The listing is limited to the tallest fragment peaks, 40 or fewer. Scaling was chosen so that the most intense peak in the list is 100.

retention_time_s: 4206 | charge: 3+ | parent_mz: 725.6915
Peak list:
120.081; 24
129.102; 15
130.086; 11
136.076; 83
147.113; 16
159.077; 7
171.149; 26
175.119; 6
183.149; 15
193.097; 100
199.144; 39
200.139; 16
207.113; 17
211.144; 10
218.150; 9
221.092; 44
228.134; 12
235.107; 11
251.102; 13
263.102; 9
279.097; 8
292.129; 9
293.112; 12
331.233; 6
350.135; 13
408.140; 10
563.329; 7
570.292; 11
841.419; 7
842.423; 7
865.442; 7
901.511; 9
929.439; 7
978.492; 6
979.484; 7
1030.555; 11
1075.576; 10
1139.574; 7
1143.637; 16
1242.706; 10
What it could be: {"GYASFDYEVIETRPTDLAK": 0.99}
Molecular formula: C98H147N23O33 | Precursor error: -0.2 ppm | Matched intensity: 72% | Bond coverage: 9 of 18 | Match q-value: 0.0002 | Protein: Elongation factor 4 (lepA, P60794) | Protein positions: 468-486 | Organism: Treponema denticola | Measured neutral mass: 2174.053 Da | Order not fixed by the main ion series: G1-Y2, S4-E8, T12-D16
Peak assignments: a2 (193.097) | Imm-Y (136.076) | b2 (221.092) | Imm-F (120.081) | internal YA-CO (207.113) | y2-H2O (200.139) | y10 (1143.637) | y1 (147.113) | y1-H2O (129.102) | internal DY-CO (251.102) | internal SFD (350.135) | internal YE (293.112) | y9 (1030.555) | internal YA (235.107) | y1-NH3 (130.086) | internal DYE (408.140) | y11 (1242.706) | internal FD (263.102) | y2 (218.150) | y8 (901.511) | b3 (292.129) | internal DY (279.097) | internal AS (159.077) | y3 (331.233)

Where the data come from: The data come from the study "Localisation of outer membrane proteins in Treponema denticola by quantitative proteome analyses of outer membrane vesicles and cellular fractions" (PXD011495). Source species: Treponema denticola ATCC 35405. The sample: strain: ATCC 35405. Proteins were subjected to digestion with trypsin. Instrument used: Q Exactive.